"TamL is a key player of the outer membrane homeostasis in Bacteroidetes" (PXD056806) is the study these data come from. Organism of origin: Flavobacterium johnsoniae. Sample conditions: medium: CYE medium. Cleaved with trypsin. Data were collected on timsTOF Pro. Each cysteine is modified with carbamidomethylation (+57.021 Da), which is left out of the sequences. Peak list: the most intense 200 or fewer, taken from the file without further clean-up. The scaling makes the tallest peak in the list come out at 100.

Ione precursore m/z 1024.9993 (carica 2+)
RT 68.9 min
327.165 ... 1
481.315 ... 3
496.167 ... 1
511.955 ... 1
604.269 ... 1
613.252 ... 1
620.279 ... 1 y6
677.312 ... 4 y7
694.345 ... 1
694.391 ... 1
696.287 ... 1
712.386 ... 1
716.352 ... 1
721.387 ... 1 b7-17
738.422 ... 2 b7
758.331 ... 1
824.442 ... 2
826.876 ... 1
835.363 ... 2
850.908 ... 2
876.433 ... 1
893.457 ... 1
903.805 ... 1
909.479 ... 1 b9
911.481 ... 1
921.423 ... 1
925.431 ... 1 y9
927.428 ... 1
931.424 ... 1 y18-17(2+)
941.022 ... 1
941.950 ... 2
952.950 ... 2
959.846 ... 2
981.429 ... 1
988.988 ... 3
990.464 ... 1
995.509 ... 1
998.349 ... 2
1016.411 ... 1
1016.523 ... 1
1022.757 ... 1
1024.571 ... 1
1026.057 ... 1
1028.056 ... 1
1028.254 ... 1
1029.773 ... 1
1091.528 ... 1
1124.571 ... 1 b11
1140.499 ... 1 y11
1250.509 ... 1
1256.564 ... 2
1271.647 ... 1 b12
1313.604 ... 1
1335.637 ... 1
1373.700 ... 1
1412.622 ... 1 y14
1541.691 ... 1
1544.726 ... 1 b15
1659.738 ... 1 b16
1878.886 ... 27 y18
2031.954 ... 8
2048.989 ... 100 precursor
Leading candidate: GLPIQQTGNSQFTGDDTAAK
Estimated confidence: 0.90
Other contenders: -
Mods: none
Molecular formula: C86H137N25O33
Precursor error: +1.5 ppm
Share of listed intensity explained: 70%
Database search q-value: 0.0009
Observed mass: 2047.984 Da
Stretches of unproven order: G1-L2, P3-Q6, G8-N9, S10-Q11, T17-K20